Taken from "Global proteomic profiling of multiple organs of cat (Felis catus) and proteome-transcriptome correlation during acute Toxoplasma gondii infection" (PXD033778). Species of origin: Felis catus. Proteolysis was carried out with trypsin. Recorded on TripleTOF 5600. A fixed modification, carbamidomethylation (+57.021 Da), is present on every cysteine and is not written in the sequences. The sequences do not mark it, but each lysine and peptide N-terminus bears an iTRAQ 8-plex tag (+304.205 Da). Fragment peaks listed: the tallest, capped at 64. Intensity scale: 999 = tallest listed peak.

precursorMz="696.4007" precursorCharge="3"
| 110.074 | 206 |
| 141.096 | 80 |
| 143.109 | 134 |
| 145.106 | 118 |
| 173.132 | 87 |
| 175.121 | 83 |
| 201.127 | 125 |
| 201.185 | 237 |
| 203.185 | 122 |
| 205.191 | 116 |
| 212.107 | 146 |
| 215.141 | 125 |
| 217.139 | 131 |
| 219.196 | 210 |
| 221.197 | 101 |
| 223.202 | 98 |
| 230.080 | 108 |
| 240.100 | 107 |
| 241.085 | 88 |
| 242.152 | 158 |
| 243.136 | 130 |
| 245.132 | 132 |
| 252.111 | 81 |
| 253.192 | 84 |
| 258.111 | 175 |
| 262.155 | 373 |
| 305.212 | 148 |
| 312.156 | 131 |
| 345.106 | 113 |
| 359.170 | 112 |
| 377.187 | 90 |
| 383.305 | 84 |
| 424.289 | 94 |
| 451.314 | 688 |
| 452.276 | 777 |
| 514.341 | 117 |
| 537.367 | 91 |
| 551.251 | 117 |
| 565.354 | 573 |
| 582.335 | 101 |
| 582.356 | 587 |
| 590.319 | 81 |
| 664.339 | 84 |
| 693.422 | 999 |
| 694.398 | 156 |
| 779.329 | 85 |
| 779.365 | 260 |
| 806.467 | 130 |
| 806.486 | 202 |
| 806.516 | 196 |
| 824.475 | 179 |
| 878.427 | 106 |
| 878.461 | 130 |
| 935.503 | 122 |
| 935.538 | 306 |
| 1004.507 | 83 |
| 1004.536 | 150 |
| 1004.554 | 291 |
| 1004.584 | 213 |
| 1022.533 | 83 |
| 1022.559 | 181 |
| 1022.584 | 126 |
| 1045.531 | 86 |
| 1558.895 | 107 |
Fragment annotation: 424.289 is a1+, 451.314 is y1+, 452.276 is b1+, 537.367 is a2+, 565.354 is b2+, 582.356 is y2+, 693.422 is b3+, 806.467 is y4-H2O+, 806.516 is b4+, 824.475 is y4+, 935.503 is y5-NH3+, 935.538 is b5+, 1004.584 is b6-H2O+, 1022.584 is b6+
Potential peptides:
  FLQLESLQELMK (confidence 99%)
Elemental formula: C81[13C]14H159N21[15N]2O26S
Calculated mass: 2086.1958 Da
Error: -7.4 ppm
Intensity explained: 43%
Bonds covered: 9 of 11
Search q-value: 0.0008